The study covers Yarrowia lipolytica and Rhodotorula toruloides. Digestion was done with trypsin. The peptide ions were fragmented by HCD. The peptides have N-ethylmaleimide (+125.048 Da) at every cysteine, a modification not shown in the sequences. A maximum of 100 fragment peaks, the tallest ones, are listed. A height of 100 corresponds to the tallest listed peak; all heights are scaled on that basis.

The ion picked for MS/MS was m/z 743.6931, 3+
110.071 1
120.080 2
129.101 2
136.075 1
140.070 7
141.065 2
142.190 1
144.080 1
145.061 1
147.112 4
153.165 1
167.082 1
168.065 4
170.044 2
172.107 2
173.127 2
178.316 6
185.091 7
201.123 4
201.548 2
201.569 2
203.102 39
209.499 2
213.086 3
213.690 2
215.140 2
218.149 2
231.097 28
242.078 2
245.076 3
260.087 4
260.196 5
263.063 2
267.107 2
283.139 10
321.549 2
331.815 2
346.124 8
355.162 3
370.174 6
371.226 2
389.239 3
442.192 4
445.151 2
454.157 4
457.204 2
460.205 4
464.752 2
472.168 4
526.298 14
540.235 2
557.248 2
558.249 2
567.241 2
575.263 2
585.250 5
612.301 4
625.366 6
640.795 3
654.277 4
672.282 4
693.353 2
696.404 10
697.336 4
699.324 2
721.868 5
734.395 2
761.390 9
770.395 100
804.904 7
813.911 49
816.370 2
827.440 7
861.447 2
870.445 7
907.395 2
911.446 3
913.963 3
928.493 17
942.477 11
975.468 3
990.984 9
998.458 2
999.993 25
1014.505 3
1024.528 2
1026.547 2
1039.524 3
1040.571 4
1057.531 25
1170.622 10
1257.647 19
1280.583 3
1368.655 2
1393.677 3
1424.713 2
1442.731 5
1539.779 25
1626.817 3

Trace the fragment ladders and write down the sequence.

For the precursor at m/z 743.6931 in charge state 3+, the neutral mass is 2228.057 Da.

From the C-terminus, the y series, with water plus one proton (19.018) as its origin:
y1 147.112: +128.094 = K
y2 260.196: +113.084 = L/I
y3 389.239: +129.043 = E
y4 526.298: +137.059 = H
y5 625.366: +99.068 = V
y6 696.404: +71.038 = A
y7 827.440: +131.036 = M
y8 928.493: +101.053 = T
y9 1057.531: +129.038 = E
y10 1170.622: +113.091 = L/I
y11 1257.647: +87.025 = S
y13 1442.731: +185.084 = maybe A + N, or G + Q; order not shown
y14 1539.779: +97.048 = P
y15 1626.817: +87.038 = S
Difference between MH+ and the last y ion: 602.25 = a gap, left open

b series (read from the N-terminus; start 1.007, a proton):
b2 231.097: +230.090 = maybe E + T, or M + V; order not shown
b3 346.124: +115.027 = D

Given the precursor mass, the b ion at 346.124 and the y ion at 1626.817 break bonds that are 257.13 apart: maybe A + W, or E + K, or R + T; order not shown

Result: [gap 230.090]D[gap 257.13]SP[gap 185.084]SLETMAVHELK, incomplete where a mass is shown. Read L as L or I.

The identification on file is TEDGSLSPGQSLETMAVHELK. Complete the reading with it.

- TE: calculated 230.090, observed 230.090
- GSL: calculated 257.138, observed 257.13
- GQ: calculated 185.080, observed 185.084
Total: 2228.063 Da calculated, 2228.057 Da from the precursor.

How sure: very high
Peak labels:
| m/z | ion |
|---|---|
| 147.112 | y1+ |
| 260.196 | y2+ |
| 389.239 | y3+ |
| 526.298 | y4+ |
| 625.366 | y5+ |
| 696.404 | y6+ |
| 827.440 | y7+ |
| 928.493 | y8+ |
| 464.752 | y8++ |
| 1057.531 | y9+ |
| 1170.622 | y10+ |
| 1257.647 | y11+ |
| 693.353 | y12++ |
| 1442.731 | y13+ |
| 721.868 | y13++ |
| 1539.779 | y14+ |
| 770.395 | y14++ |
| 1626.817 | y15+ |
| 813.911 | y15++ |
| 870.445 | y16++ |
| 913.963 | y17++ |
| 942.477 | y18++ |
| 999.993 | y19++ |
| 231.097 | b2+ |
| 346.124 | b3+ |
| 129.101 | y1-H2O+ |
| 371.226 | y3-H2O+ |
| 1039.524 | y9-H2O+ |
| 1424.713 | y13-H2O+ |
| 761.390 | y14-H2O++ |
| 804.904 | y15-H2O++ |
| 861.447 | y16-H2O++ |
| 990.984 | y19-H2O++ |
| 213.086 | b2-H2O+ |
| 472.168 | b5-H2O+ |
| 585.250 | b6-H2O+ |
| 672.282 | b7-H2O+ |
| 203.102 | a2+ |
| 145.061 | int GS |
| 167.082 | int SP-H2O |
| 173.127 | int SL-CO |
| 185.091 | int SP |
| 201.123 | int SL |
| 242.078 | int DGS-H2O |
| 245.076 | int ED |
| 260.087 | int DGS |
| 267.107 | int HE |
| 283.139 | int PGQ |
| 370.174 | int SPGQ |
| 612.301 | int PGQSLE |
| 110.071 | imm. H |